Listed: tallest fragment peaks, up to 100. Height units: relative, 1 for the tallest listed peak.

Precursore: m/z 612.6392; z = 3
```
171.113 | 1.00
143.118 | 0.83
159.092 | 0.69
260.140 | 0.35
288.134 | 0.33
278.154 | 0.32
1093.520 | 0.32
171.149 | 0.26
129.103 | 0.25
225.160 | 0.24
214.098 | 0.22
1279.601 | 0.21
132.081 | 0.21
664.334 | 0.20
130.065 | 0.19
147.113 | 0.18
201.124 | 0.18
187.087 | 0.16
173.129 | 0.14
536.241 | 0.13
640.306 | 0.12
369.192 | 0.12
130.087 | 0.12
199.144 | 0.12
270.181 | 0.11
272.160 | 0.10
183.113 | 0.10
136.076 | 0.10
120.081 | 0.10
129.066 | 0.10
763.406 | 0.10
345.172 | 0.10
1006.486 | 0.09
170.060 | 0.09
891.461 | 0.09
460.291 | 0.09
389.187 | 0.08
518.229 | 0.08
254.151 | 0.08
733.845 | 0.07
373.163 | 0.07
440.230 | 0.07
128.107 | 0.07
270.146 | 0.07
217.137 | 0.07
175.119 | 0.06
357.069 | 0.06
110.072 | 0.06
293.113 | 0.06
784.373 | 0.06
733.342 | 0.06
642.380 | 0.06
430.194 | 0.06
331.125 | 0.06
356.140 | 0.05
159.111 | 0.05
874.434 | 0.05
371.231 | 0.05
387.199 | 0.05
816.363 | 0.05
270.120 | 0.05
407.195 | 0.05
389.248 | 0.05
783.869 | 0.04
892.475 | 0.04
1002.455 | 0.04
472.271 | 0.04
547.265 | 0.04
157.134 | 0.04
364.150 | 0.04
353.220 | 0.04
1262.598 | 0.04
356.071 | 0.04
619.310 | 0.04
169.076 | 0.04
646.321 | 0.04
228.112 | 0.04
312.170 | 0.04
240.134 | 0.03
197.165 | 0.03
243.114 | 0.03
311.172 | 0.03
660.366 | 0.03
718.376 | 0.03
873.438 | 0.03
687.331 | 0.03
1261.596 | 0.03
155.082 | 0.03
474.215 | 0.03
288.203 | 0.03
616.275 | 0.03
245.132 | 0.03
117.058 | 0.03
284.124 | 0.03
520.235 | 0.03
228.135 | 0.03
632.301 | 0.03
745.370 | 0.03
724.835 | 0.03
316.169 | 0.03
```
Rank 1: VAVTWWSDQVKEEMK (99%)
Modified residues: none | Elemental formula: C83H126N20O25S | Share of listed intensity explained: 64% | Precursor neutral mass: 1834.896 Da
Peak labels:
b2	171.113
a2	143.118
imm. W	159.092
int(TW-CO)	260.140
int(TW)	288.134
y2	278.154
y9	1093.520
y1-H2O	129.103
y10	1279.601
y5	664.334
y1	147.113
int(VT)	201.124
int(VT-CO)	173.129
y4	536.241
y10++	640.306
y1-NH3	130.087
b3	270.181
int(AVT)	272.160
int(VT-H2O)	183.113
y6	763.406
y8	1006.486
y7	891.461
y3-H2O	389.187
y4-H2O	518.229
int(AVT-H2O)	254.151
y11++ isotope	733.845
y12++ isotope	784.373
y11++	733.342
int(SDQV)	430.194
int(SDQ)	331.125
y7-NH3	874.434
b4	371.231
y3	407.195
y12++	783.869
y9++	547.265
b4-H2O	353.220
y10-H2O isotope	1262.598
y5-H2O	646.321
y10-H2O	1261.596
int(TWW)	474.215
int(QV)	228.135
y11-NH3++	724.835

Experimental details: The sample was taken from Homo sapiens. Fragmentation was carried out by HCD.